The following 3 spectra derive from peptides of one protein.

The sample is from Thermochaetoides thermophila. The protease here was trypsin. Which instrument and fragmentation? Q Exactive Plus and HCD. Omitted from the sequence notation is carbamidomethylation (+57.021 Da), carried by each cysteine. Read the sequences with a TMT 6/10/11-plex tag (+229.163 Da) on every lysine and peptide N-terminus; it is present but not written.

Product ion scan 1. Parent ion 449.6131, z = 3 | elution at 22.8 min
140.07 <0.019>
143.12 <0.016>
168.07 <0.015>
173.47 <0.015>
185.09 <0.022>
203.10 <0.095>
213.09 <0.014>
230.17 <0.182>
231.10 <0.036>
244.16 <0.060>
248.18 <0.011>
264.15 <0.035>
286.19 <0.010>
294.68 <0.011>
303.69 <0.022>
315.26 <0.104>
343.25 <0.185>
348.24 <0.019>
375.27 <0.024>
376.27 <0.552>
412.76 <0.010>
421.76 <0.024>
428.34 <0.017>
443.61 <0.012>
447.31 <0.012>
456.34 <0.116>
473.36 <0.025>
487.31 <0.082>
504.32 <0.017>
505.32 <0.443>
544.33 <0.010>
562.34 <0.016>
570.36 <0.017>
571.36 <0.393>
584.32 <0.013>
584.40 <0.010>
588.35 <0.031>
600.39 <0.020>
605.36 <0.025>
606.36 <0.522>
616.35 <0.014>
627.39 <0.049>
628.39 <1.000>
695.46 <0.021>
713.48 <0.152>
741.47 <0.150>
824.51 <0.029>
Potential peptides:
#1 IIDGITEK	0.99
Fragment annotation:
* 203.10 = internal TE-CO
* 213.09 = internal TE-H2O
* 230.17 = intact tag
* 231.10 = internal TE
* 244.16 = y2-H2O 2+
* 294.68 = y3-H2O 2+
* 303.69 = y3 2+
* 315.26 = a1
* 343.25 = b1
* 376.27 = y1
* 428.34 = a2
* 443.61 = prec-H2O 3+
* 456.34 = b2
* 487.31 = y2-H2O
* 505.32 = y2
* 571.36 = b3
* 588.35 = y3-H2O
* 600.39 = a4
* 606.36 = y3
* 628.39 = b4
* 713.48 = a5
* 741.47 = b5
* 824.51 = b6-H2O

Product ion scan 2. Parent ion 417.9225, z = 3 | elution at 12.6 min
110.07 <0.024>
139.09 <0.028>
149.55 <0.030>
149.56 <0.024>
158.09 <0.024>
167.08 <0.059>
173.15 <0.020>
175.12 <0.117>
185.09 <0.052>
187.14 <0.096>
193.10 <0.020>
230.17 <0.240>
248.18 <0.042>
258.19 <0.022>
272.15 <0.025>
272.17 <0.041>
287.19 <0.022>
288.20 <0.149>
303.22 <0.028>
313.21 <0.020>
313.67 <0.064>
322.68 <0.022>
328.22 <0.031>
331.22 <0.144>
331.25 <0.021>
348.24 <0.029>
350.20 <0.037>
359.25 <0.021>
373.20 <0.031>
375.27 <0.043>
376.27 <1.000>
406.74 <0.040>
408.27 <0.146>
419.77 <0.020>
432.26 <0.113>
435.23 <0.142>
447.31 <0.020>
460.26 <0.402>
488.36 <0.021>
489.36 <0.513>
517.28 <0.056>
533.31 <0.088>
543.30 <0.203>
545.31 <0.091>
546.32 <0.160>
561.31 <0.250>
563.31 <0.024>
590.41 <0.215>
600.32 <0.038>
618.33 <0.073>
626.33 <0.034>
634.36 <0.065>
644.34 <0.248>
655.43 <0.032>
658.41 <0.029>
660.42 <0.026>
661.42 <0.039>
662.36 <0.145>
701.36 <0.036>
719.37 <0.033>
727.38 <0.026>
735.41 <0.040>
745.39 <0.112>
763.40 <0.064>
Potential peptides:
#1 TETTTLK	0.99
Fragment annotation:
* 230.17 = intact tag
* 287.19 = y3-NH3 2+
* 303.22 = a1
* 331.22 = b1
* 359.25 = y1-NH3
* 376.27 = y1
* 432.26 = a2
* 460.26 = b2
* 489.36 = y2
* 533.31 = a3
* 543.30 = b3-H2O
* 561.31 = b3
* 590.41 = y3
* 634.36 = a4
* 644.34 = b4-H2O
* 662.36 = b4
* 735.41 = a5
* 745.39 = b5-H2O
* 763.40 = b5

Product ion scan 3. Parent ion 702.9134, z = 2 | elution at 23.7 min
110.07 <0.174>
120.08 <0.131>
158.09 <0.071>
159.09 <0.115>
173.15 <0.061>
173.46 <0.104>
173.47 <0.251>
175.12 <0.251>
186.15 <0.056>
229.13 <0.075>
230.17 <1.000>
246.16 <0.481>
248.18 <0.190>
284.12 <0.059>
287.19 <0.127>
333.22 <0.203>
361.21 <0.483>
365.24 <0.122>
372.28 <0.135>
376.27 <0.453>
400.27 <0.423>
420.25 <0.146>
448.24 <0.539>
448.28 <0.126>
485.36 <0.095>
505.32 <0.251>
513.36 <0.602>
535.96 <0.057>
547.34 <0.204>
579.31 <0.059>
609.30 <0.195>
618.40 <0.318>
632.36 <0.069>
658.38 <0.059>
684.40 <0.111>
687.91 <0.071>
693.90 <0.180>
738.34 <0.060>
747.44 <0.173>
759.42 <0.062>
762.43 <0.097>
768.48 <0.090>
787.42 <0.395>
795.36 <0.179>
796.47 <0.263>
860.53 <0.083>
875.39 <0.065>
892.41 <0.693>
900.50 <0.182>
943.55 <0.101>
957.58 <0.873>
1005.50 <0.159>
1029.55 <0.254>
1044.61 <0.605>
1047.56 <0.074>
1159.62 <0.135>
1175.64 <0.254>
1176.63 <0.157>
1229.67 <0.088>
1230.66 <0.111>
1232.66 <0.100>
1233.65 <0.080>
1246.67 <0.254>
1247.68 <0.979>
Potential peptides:
#1 MSPLEIEK	0.99
Fragment annotation:
* 230.17 = intact tag
* 333.22 = a1
* 361.21 = b1
* 376.27 = y1
* 420.25 = a2
* 448.24 = b2
* 505.32 = y2
* 618.40 = y3
* 658.38 = b4
* 693.90 = prec-H2O 2+
* 747.44 = y4
* 759.42 = a5
* 787.42 = b5
* 860.53 = y5
* 900.50 = b6
* 957.58 = y6
* 1029.55 = b7
* 1044.61 = y7
Probable second peptide in the scan: GLLPGEFSEAR, 2+, precursor 702.88. Ions: y1 175.12, y2 246.16, b2 400.27, b3 513.36, y5 609.30, y6 738.34, y7 795.36, b6 796.47, y8 892.41, b7 943.55, y9 1005.50, b9 1159.62, b10 1230.66

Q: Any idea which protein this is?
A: mitochondrial processing peptidase (CTHT_0055060, G0SBW8, Chaetomium thermophilum).

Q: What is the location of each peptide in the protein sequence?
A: TETTTLK (41-47), MSPLEIEK (458-465), IIDGITEK (466-473).

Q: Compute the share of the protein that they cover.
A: 23 of its 513 residues (4%).